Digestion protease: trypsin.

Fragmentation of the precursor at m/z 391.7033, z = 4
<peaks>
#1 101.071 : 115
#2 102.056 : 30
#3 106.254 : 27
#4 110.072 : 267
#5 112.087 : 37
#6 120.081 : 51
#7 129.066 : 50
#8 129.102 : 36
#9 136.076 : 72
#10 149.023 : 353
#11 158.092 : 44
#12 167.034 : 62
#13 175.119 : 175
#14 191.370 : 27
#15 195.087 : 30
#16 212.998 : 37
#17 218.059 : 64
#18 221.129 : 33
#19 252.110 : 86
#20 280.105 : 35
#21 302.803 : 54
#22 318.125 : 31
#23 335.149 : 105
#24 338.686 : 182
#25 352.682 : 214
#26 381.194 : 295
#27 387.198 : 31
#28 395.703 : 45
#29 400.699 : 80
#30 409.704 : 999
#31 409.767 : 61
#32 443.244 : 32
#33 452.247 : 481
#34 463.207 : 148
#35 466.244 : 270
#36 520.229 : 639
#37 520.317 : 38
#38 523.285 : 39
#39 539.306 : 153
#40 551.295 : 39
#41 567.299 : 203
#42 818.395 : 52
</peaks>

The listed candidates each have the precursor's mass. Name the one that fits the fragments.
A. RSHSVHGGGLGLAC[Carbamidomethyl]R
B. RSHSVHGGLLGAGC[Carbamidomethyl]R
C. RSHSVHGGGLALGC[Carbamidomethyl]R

Answer: B
Matched b and y ions by option: 7 for A, 11 for B and 7 for C.

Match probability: 99%
Explained peaks: 101.071: internal-GA-CO; 110.072: immonium H; 112.087: immonium R-NH3; 129.066: internal-GA; 158.092: y1-NH3; 175.119: y1; 195.087: internal-HG; 218.059: internal-GC[Carbamidomethyl]; 252.110: y5-NH3++; 318.125: y2-NH3; 335.149: y2; 352.682: b6++; 381.194: b3; 387.198: parent-H2O++++; 400.699: b8-H2O++; 409.704: b8++; 463.207: y4; 466.244: b9++; 520.229: y5; 539.306: a5; 551.295: b11++; 567.299: b5; 818.395: b8